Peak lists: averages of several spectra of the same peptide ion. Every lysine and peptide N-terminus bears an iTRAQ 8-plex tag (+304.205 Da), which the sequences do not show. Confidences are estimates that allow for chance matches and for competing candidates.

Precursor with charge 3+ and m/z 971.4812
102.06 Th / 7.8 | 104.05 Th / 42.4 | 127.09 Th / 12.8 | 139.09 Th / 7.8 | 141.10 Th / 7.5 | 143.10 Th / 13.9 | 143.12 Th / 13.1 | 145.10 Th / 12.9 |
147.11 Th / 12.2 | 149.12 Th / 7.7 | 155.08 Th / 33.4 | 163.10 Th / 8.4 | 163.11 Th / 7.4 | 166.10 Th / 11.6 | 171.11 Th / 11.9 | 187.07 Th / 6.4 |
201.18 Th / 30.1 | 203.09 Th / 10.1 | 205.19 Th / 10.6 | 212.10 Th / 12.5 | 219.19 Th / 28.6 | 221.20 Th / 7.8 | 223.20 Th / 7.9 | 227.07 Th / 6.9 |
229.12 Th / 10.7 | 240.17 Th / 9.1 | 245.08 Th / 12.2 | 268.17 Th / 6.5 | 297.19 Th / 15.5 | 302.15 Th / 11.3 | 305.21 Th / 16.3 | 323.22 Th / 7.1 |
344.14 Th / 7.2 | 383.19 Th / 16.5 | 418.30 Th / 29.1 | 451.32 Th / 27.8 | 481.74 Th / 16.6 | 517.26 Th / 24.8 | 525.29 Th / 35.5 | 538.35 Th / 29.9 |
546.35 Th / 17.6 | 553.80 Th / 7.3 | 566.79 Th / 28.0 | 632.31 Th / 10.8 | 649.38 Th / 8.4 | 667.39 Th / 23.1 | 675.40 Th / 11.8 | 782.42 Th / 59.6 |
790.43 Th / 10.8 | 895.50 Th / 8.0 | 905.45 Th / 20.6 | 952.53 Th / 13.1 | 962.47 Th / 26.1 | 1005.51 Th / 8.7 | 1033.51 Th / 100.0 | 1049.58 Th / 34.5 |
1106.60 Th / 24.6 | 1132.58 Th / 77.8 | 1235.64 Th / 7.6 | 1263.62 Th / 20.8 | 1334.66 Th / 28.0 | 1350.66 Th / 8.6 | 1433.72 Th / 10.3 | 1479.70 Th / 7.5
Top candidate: LQEDDGAVMAVEDEGPGIDESK
Certainty: 99%
Could also be: n/a
Calculated monoisotopic mass: 2911.4218 Da
Bonds covered: 21 of 21
Protein match: Sensor protein BasS (basS, P30844)
Organism: Escherichia coli
Interpreted peaks:
102.06 Th / 7.8 (E immonium) | 104.05 Th / 42.4 (M immonium) | 127.09 Th / 12.8 (internal GP-CO) | 139.09 Th / 7.8 (unassigned) | 141.10 Th / 7.5 (unassigned) | 143.10 Th / 13.9 (unassigned) | 143.12 Th / 13.1 (internal AV-CO) | 145.10 Th / 12.9 (unassigned) |
147.11 Th / 12.2 (unassigned) | 149.12 Th / 7.7 (unassigned) | 155.08 Th / 33.4 (internal GP) | 163.10 Th / 8.4 (unassigned) | 163.11 Th / 7.4 (unassigned) | 166.10 Th / 11.6 (unassigned) | 171.11 Th / 11.9 (internal AV) | 187.07 Th / 6.4 (internal EG) |
201.18 Th / 30.1 (unassigned) | 203.09 Th / 10.1 (internal MA) | 205.19 Th / 10.6 (unassigned) | 212.10 Th / 12.5 (internal GPG) | 219.19 Th / 28.6 (unassigned) | 221.20 Th / 7.8 (unassigned) | 223.20 Th / 7.9 (unassigned) | 227.07 Th / 6.9 (internal ED-H2O) |
229.12 Th / 10.7 (internal VE) | 240.17 Th / 9.1 (unassigned) | 245.08 Th / 12.2 (internal ED) | 268.17 Th / 6.5 (internal PGI) | 297.19 Th / 15.5 (unassigned) | 302.15 Th / 11.3 (internal AVM) | 305.21 Th / 16.3 (tag ion) | 323.22 Th / 7.1 (unassigned) |
344.14 Th / 7.2 (internal VED) | 383.19 Th / 16.5 (internal PGID) | 418.30 Th / 29.1 (b1) | 451.32 Th / 27.8 (y1) | 481.74 Th / 16.6 (unassigned) | 517.26 Th / 24.8 (unassigned) | 525.29 Th / 35.5 (y7²⁺) | 538.35 Th / 29.9 (y2) |
546.35 Th / 17.6 (b2) | 553.80 Th / 7.3 (y8²⁺) | 566.79 Th / 28.0 (unassigned) | 632.31 Th / 10.8 (unassigned) | 649.38 Th / 8.4 (y3-H2O) | 667.39 Th / 23.1 (y3) | 675.40 Th / 11.8 (b3) | 782.42 Th / 59.6 (y4) |
790.43 Th / 10.8 (b4) | 895.50 Th / 8.0 (y5) | 905.45 Th / 20.6 (b5) | 952.53 Th / 13.1 (y6) | 962.47 Th / 26.1 (b6) | 1005.51 Th / 8.7 (a7) | 1033.51 Th / 100.0 (b7) | 1049.58 Th / 34.5 (y7) |
1106.60 Th / 24.6 (y8) | 1132.58 Th / 77.8 (b8) | 1235.64 Th / 7.6 (y9) | 1263.62 Th / 20.8 (b9) | 1334.66 Th / 28.0 (b10) | 1350.66 Th / 8.6 (y10) | 1433.72 Th / 10.3 (b11) | 1479.70 Th / 7.5 (y11)

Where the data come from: Organism of origin: Escherichia coli. Fragmentation type: HCD.